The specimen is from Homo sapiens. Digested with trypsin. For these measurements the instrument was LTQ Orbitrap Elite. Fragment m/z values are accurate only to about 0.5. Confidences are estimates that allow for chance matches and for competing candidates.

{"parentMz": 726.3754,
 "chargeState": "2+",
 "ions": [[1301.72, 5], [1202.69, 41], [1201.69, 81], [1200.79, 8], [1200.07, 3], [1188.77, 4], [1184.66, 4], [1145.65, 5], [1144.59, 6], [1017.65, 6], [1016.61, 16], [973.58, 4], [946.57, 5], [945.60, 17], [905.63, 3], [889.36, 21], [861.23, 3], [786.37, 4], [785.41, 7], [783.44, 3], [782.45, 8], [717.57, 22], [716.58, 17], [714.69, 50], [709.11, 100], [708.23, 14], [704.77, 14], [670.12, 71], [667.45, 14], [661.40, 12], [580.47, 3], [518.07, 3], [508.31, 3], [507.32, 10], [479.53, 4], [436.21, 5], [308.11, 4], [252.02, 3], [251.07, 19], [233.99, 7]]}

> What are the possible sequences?
IHGQAYDSTTNLK[Label:2H(4)]
Probability correct: 99%

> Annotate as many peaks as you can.
  580.47 y5
  667.45 y6
  782.45 y7
  945.60 y8
  1016.61 y9
  1144.59 y10
  1201.69 y11
  670.12 y12++
  251.07 b2
  308.11 b3
  436.21 b4
  507.32 b5
  785.41 b7
  973.58 b9
  1188.77 b11
  1301.72 b12
  1184.66 y11-NH3
  717.57 p-H2O++
  508.31 b5 M+1
  783.44 y7 M+1
  786.37 b7 M+1
  946.57 y8 M+1
  1017.65 y9 M+1
  1145.65 y10 M+1
  1202.69 y11 M+1